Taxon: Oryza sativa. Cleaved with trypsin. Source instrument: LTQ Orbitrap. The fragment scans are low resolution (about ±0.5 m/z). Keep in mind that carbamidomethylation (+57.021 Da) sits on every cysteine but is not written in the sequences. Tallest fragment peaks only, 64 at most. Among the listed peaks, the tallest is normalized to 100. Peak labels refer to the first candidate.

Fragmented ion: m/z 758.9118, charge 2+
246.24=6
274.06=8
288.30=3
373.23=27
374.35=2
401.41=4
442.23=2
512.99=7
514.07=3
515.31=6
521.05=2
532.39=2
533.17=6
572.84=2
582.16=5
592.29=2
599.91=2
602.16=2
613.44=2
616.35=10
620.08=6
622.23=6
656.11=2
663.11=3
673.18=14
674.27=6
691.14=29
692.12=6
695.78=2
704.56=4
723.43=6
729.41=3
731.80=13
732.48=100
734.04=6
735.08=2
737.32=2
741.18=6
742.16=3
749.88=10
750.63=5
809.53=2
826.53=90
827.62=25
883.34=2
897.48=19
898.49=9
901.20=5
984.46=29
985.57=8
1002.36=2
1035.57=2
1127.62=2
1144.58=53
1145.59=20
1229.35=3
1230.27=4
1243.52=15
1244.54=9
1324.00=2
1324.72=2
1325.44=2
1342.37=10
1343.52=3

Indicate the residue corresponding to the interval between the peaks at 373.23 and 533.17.
With a residue mass of 160.03, cysteine (C) with carbamidomethylation matches the gap of 159.94.

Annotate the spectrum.
y2+ +IR (288.30), y3+ +L (401.41), y5+ +TN (616.35), y6+ +I (729.41), y7+ +P (826.53), y8+ +A (897.48), y9+ +S (984.46), y10+ +C (1144.58), y10++ (572.84), y11+ +V (1243.52), b2+ +CL (274.06), b3+ +V (373.23), b4+ +C (533.17), b5+ +S (620.08), b6+ +A (691.14), b8+ +PI (901.20), b9+ +T (1002.36), b12+ +NLI (1342.37), y7-NH3+ (809.53), y10-NH3+ (1127.62), b5-H2O+ (602.16), b6-H2O+ (673.18), b8-H2O+ (883.34), b12-H2O+ (1324.72), a2+ (246.24), a5+ (592.29), prec-H2O++ (749.88), b3+ iso1 (374.35), b6-H2O+ iso1 (674.27), b6+ iso1 (692.12), y7+ iso1 (827.62), y8+ iso1 (898.49), y9+ iso1 (985.57), y10+ iso1 (1145.59), y11+ iso1 (1244.54), b12+ iso1 (1343.52)

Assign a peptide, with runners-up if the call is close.
#1 CLVCSAPITNLIR: 0.99

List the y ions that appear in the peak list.
y2, y3, y5, y6, y7, y8, y9, y10 and y11.